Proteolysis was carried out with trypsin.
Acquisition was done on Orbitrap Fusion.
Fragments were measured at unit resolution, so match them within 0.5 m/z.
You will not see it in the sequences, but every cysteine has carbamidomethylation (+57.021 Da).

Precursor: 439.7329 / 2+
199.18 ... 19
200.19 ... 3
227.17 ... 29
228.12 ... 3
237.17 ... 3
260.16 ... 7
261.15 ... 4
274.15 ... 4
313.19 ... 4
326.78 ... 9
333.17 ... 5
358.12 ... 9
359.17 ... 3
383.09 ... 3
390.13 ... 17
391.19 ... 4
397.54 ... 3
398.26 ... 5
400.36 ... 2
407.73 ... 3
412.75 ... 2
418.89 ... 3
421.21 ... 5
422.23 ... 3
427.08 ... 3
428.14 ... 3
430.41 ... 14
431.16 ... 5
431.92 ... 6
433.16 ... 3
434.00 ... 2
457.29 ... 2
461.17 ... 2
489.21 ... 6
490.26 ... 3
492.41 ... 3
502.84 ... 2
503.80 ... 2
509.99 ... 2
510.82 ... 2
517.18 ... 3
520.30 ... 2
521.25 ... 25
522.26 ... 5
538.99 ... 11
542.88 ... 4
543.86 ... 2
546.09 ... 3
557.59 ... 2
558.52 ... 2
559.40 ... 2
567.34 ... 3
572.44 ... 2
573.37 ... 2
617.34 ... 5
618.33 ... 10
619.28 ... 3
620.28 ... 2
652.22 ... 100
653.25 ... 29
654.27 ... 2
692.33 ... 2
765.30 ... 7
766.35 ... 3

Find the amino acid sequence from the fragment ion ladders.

The precursor's neutral mass is 877.451 Da, given m/z 439.7329 and charge 2+.

For the y series, read from the C-terminus and start from water plus a proton (19.018):
y? 333.17: +314.15 = a gap that could be K/Q + W
y? 390.13: +56.96 = G
y? 521.25: +131.12 = M
y? 652.22: +130.97 = M
y? 765.30: +113.08 = L/I
What remains between the final y ion and the whole peptide (MH+)? 113.16 = L/I

b ions in order from the N-terminus, measured from a proton (1.007):
b2 227.17: +226.16 = a gap that could be E + P, or L/I + L/I
b3 358.12: +130.95 = M
b4 489.21: +131.09 = M

Sequence with mass gaps: LLMMG(314.15 Da). L is written for L/I.

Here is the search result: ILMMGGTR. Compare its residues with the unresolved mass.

- GTR: calculated 314.170, observed 314.15
Whole peptide: calculated 877.451 Da, measured 877.451.

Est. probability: 99%
What each peak is: y3 (333.17); y4 (390.13); y5 (521.25); y6 (652.22); y6++ (326.78); y7 (765.30); b2 (227.17); b3 (358.12); b4 (489.21); a2 (199.18); a4 (461.17); b3 M+1 (359.17); y4 M+1 (391.19); y5 M+1 (522.26); y6 M+1 (653.25); y7 M+1 (766.35)